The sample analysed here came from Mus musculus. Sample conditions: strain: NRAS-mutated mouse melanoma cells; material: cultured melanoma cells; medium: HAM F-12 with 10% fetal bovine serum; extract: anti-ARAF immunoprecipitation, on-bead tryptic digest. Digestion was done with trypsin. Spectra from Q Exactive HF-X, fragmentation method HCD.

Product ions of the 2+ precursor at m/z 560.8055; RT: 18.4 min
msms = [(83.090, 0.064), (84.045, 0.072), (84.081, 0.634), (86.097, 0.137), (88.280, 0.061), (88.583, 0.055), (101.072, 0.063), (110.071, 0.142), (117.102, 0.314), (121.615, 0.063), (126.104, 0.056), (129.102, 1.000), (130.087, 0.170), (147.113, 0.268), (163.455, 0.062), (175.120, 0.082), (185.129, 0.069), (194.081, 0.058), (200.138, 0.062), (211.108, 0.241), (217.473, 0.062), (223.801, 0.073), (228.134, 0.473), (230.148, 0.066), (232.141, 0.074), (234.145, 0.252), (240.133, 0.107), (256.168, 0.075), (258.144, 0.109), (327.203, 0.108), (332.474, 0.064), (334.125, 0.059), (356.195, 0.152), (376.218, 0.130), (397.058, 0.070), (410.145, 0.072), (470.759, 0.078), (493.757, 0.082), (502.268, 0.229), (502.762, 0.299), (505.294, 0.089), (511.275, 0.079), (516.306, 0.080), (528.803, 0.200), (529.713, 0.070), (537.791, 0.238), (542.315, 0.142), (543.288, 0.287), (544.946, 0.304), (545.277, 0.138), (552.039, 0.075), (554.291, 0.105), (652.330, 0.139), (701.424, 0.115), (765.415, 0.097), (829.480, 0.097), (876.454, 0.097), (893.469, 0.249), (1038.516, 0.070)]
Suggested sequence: VQQLM[Oxidation]TKEK [0.99]
Chemical formula: C47H85N13O16S; Calculated mass: 1119.5958 Da; Precursor mass error: +0.6 ppm; Bonds covered: 6 of 8; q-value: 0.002; Neutral mass: 1119.596 Da; Order not fixed by the main ion series: T6-E8
Assignments: 84.045 Imm-E-H2O, 84.081 Imm-K-NH3, 86.097 Imm-L/I, 101.072 Imm-Q, 129.102 y_1-H2O+, 130.087 y_1-NH3+, 147.113 y_1+, 200.138 a_2+, 211.108 b_2-NH3+, 228.134 b_2+, 258.144 y_2-H2O+, 356.195 b_3+, 502.268 y_8-H2O++, 502.762 y_8-NH3++, 505.294 y_4+, 511.275 y_8++, 528.803 parent-CH4SO++, 652.330 y_5+, 765.415 y_6+, 829.480 y_7-CH4SO+, 876.454 y_7-NH3+, 893.469 y_7+